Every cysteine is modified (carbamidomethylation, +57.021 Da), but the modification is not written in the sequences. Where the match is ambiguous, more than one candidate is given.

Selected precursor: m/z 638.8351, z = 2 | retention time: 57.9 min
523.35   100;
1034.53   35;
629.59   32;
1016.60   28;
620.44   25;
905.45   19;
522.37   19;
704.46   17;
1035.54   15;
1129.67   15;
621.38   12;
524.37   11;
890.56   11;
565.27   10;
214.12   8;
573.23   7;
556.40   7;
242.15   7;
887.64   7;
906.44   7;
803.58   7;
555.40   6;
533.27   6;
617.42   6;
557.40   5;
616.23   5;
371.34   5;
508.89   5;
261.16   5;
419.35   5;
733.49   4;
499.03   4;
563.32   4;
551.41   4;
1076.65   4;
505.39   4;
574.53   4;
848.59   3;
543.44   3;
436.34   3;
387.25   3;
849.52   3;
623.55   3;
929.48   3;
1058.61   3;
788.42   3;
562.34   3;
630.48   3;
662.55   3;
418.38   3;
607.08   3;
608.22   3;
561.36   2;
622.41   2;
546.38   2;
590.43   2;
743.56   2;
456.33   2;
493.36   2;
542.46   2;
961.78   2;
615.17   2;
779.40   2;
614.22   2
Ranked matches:
1. LSDASVSKVEIE: very strong, 99%
Molecular formula: C54H93N13O22; Calculated monoisotopic mass: 1275.6558 Da; Explained intensity: 27%; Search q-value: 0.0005; Protein match: Small ribosomal subunit protein uS3 (rpsC, P21465); Taxon: Bacillus subtilis; Observed mass: 1275.656 Da; Termini: one end was not made by the enzyme
Peak labels: 261.16 y2; 387.25 b4; 456.33 b5-H2O; 555.40 b6-H2O; 617.42 y5; 629.59 parent-H2O 2+; 704.46 y6; 788.42 b8; 803.58 y7; 887.64 b9; 890.56 y8; 1016.60 b10; 1058.61 y10-H2O; 1076.65 y10; 1129.67 b11

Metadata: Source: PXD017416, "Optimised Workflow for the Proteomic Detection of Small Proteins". The sample is from Bacillus subtilis subsp. subtilis str. 168. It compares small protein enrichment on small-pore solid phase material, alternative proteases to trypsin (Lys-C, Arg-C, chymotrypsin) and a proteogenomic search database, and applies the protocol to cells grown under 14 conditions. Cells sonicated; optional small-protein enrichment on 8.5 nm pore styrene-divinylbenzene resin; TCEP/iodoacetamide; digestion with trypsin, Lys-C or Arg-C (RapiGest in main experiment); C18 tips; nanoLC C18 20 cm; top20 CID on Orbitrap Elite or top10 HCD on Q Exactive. Recorded for this sample: strain: 168 trp+; material: cells; extract: trypsin digest; method: LTQ Orbitrap Elite, CID. The sample was digested using trypsin. Dissociation method: CID. Fragments were measured at unit resolution, so match them within 0.5 m/z.